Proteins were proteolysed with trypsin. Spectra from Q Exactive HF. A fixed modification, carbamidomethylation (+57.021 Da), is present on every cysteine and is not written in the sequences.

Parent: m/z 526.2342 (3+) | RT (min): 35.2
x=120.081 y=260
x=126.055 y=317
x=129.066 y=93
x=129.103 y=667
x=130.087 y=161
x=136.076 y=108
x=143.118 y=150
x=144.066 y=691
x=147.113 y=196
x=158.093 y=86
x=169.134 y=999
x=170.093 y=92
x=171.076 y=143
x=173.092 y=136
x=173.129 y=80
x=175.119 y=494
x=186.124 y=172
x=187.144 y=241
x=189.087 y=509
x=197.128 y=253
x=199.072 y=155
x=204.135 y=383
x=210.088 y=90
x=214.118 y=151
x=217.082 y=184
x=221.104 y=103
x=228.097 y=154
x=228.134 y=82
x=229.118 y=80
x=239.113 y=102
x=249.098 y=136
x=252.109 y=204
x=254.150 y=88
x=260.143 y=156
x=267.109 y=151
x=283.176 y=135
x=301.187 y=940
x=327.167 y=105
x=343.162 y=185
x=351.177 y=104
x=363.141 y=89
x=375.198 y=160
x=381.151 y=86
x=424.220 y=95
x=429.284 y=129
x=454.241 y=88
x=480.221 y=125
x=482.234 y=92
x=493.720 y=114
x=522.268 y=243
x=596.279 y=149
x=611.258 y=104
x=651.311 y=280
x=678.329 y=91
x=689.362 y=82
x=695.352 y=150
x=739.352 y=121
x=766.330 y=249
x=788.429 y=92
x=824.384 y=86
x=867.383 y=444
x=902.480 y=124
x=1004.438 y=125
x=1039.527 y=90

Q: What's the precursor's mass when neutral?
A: Neutral mass = 3 × (m/z − 1.00728) = 1575.681 Da.

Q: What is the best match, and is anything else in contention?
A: DTINEHTDEFAER (very high)

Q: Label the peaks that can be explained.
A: 189.087 -> a2+, 175.119 -> y1+, 867.383 -> y7+, 651.311 -> y5+, 120.081 -> immonium F, 766.330 -> y6+, 522.268 -> y4+, 217.082 -> b2+, 375.198 -> y3+, 199.072 -> b2-H2O+, 1004.438 -> y8+, 493.720 -> y8-H2O++, 363.141 -> int NEH-H2O, 158.093 -> y1-NH3+, 381.151 -> int NEH

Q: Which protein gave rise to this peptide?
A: DNA protection during starvation protein (dps, B4ESX1, Proteus mirabilis), residues 71 to 83.

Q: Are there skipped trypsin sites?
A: Missed sites: 0.

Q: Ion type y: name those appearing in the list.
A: y1, y3, y4, y5, y6, y7 and y8.